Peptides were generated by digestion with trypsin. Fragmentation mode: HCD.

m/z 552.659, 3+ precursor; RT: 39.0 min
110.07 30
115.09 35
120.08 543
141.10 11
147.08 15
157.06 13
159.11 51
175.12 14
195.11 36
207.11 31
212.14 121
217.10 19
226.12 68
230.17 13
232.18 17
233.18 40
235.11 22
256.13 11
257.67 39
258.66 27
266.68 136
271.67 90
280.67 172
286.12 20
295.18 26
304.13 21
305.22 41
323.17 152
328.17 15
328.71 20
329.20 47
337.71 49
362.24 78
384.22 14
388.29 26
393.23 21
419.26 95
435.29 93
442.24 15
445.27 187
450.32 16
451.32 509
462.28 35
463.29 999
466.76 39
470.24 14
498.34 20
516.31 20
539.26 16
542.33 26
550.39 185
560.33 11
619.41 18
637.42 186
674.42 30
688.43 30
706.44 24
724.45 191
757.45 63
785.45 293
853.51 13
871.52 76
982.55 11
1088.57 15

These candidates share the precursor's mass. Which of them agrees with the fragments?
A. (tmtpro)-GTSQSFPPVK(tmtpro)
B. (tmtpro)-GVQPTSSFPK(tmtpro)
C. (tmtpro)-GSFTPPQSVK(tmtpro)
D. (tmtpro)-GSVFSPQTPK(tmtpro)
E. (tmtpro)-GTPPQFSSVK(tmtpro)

E fits best. Series b and y, matched ions: 4 for A, 2 for B, 4 for C, 2 for D and 9 for E.

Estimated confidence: 0.99
Fragment annotation: 120.08: F immonium, 195.11: internal PP, 207.11: internal FS-CO, 217.10: internal FS-H2O, 226.12: internal PQ, 235.11: internal FS, 305.22: whole tag, 323.17: internal PPQ, 362.24: b1, 435.29: a2, 445.27: b2-H2O, 451.32: y1, 463.29: b2, 470.24: internal PPQF, 542.33: b3-H2O, 550.39: y2, 560.33: b3, 619.41: y3-H2O, 637.42: y3, 706.44: y4-H2O, 724.45: y4, 757.45: a5, 785.45: b5, 853.51: y5-H2O, 871.52: y5, 982.55: y6-NH3, 1088.57: b8-H2O